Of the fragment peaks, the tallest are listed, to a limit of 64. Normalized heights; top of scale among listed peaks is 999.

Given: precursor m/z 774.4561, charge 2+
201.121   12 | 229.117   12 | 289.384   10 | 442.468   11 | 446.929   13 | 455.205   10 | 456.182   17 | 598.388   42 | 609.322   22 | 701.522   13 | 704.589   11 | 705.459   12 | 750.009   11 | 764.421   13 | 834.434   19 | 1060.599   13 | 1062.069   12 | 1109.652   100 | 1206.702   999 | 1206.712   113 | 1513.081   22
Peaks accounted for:
mz,ion
201.121,a2
229.117,b2
598.388,y5
1109.652,y10
1206.712,y11
Top hit: DLIPPSEVVPQLLK - highly likely, 90%
Modifications: none | Chemical formula: C72H122N16O21 | Precursor mass error: +0.4 ppm

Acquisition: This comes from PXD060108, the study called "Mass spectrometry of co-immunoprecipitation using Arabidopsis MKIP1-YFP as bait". In terms of species, the sample is from Arabidopsis thaliana. The sample: strain: Col-0; extract: anti-YFP co-immunoprecipitate. Proteolytic enzyme: trypsin. Instrument: Q Exactive. Fragment m/z values are singly charged equivalents where a charge could be assigned, and as recorded otherwise.